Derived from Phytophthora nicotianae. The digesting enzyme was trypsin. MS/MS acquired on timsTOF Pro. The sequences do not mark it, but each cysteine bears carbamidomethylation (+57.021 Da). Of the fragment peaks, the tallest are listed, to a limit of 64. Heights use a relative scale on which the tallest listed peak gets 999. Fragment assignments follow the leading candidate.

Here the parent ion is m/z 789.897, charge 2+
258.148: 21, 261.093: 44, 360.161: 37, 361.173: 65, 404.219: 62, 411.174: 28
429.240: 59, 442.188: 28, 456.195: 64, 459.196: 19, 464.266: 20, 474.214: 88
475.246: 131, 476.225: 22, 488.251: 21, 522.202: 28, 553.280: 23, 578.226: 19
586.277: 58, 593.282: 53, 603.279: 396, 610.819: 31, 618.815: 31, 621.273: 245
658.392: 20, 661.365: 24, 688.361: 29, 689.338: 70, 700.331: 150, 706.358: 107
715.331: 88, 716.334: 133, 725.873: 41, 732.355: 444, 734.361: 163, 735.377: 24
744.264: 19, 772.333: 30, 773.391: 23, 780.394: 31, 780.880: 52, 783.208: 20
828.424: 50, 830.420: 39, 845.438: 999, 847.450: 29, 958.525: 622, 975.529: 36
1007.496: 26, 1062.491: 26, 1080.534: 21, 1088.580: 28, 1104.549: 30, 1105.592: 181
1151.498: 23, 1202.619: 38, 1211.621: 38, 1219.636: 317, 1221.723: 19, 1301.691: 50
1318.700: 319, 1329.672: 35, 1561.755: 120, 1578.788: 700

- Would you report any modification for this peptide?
  Yes, the peptide has deamidation on Q1.

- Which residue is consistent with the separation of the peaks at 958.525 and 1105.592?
  Peak-to-peak difference 147.067; matches phenylalanine (F), residue mass 147.068.

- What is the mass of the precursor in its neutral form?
  The value is 1577.779 Da, the product of (m/z − 1.00728) and 2.

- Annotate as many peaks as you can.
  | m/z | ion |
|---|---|
| 404.219 | y3 +QEK |
| 475.246 | y4 +A |
| 732.355 | y6 +QE |
| 845.438 | y7 +L |
| 958.525 | y8 +I |
| 1105.592 | y9 +F |
| 1219.636 | y10 +N |
| 1318.700 | y11 +V |
| 261.093 | b2 +Q[Deamidated]M |
| 360.161 | b3 +V |
| 621.273 | b5 +NF |
| 734.361 | b6 +I |
| 847.450 | b7 +L |
| 1104.549 | b9 +QE |
| 258.148 | y2-H2O |
| 586.277 | y5-H2O |
| 715.331 | y6-NH3 |
| 828.424 | y7-NH3 |
| 1088.580 | y9-NH3 |
| 1202.619 | y10-NH3 |
| 1301.691 | y11-NH3 |
| 456.195 | b4-H2O |
| 716.334 | b6-H2O |
| 830.420 | b7-NH3 |
| 593.282 | a5 |
| 706.358 | a6 |
| 780.880 | prec-H2O++ |
| 1578.788 | prec |

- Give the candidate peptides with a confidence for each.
  Q[Deamidated]MVNFILQEAQEK (confidence 98%)

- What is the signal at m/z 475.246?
  What appears at m/z 475.246 is y4, namely the last 4 residues (AQEK), charge 1+.